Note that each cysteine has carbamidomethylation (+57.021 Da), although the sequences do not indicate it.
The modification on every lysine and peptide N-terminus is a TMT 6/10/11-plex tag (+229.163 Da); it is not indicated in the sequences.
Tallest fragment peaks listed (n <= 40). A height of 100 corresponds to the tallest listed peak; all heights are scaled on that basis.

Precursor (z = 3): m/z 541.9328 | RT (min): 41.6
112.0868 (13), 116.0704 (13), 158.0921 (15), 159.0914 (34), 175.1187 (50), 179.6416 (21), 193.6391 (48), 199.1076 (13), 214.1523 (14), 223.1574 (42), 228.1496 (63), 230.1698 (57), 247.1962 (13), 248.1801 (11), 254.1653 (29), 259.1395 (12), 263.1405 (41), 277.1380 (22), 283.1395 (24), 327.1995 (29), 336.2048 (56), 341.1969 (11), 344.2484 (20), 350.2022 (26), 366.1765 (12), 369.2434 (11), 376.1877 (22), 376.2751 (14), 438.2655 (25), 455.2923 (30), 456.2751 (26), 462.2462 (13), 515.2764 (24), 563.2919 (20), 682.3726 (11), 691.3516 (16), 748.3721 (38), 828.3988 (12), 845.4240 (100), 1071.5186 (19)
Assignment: RS[Phospho]PEPGQTWTR - 99%
Elemental formula: C64[13C]4H108N20[15N]O23P | Calculated mass: 1622.7769 Da | Mass error: -0.2 ppm | Backbone bonds with an ion: 8 of 10 | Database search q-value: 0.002 | Observed mass: 1622.777 Da | Peptide ends: one end was not made by the enzyme | Order not fixed by the main ion series: P3-E4, W9-T10
Peak annotations: y1 at 175.1187; y3 at 462.2462; y4 at 563.2919; y5 at 691.3516; y6 at 748.3721; y7 at 845.4240; y9 at 1071.5186; b1^2 at 193.6391; b2^2 at 277.1380; y1-NH3 at 158.0921; y2-NH3 at 259.1395; y6-NH3^2 at 366.1765; y7-NH3 at 828.3988; b2-H3PO4 at 455.2923; b2-H3PO4^2 at 228.1496; b4-H3PO4^2 at 341.1969; internal-PGQ at 283.1395; immonium R-NH3 at 112.0868; immonium W at 159.0914; whole tag at 230.1698

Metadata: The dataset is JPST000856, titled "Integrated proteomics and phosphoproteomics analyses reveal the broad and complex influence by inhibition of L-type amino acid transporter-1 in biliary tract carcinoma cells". This sample is of Homo sapiens origin. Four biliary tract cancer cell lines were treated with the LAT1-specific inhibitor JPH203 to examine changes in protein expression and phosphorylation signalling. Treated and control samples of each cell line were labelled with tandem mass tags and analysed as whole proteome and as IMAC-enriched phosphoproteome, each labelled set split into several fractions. Conditions of this sample: strain: KKU-213; material: biliary tract cancer cells; extract: IMAC phosphopeptide enrichment. Peptides were produced with trypsin as the protease. The data come from Q Exactive.